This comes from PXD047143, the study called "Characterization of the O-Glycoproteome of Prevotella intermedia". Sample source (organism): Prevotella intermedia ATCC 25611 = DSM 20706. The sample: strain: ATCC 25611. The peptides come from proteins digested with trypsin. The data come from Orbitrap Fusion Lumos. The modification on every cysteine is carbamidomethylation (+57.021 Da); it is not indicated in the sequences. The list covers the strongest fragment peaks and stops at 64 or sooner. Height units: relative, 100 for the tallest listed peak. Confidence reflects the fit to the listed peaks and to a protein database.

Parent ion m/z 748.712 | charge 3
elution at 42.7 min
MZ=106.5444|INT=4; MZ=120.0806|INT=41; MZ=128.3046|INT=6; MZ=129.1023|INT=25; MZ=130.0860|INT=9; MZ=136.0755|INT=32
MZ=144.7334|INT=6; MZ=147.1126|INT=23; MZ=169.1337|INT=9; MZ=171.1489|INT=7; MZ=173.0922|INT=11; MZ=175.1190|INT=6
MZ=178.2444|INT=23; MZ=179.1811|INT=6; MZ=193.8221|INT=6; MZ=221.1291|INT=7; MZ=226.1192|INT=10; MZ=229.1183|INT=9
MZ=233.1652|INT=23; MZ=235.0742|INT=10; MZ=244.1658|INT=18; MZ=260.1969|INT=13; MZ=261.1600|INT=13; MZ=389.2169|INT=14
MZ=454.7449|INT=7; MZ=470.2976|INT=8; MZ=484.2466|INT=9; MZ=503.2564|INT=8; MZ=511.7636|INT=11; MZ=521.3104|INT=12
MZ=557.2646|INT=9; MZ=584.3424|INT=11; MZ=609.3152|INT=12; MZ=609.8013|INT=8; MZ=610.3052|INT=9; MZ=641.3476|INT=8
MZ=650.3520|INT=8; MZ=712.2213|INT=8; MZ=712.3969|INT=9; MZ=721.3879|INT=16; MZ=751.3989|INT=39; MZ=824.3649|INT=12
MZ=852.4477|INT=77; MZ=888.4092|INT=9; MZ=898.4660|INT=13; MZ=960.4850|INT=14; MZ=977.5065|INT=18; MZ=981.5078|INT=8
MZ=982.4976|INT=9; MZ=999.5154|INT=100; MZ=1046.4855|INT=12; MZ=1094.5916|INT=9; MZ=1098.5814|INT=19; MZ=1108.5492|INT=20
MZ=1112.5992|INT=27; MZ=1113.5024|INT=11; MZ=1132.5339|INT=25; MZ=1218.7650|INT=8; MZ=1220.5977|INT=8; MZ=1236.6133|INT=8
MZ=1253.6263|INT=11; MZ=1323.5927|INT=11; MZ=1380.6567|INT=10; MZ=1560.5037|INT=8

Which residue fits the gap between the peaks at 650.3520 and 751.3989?
The two peaks differ by 101.0469; this matches threonine (T), residue mass 101.0477.

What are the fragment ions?
y1 147.1126
y2 260.1969
y4 521.3104
y4²⁺ 261.1600
y5 650.3520
y6 751.3989
y7 852.4477
y8 999.5154
y9 1112.5992
b2 229.1183
b4 470.2976
b5 584.3424
b6 712.3969
b8 898.4660
b10 1132.5339
y1-H2O 129.1023
y1-NH3 130.0860
y8-H2O 981.5078
y8-NH3 982.4976
y9-H2O 1094.5916
b9-H2O²⁺ 484.2466
internal SM(ox) 235.0742
immonium F 120.0806

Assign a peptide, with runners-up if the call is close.
IDKLNQADSM(ox)IFTTENFLK (high)
Likely also present: LFQMQQFDQALK, charge 2, m/z 748.88; its peaks: b3 389.2169, y6 721.3879, y8 977.5065, y9 1108.5492, y10 1236.6133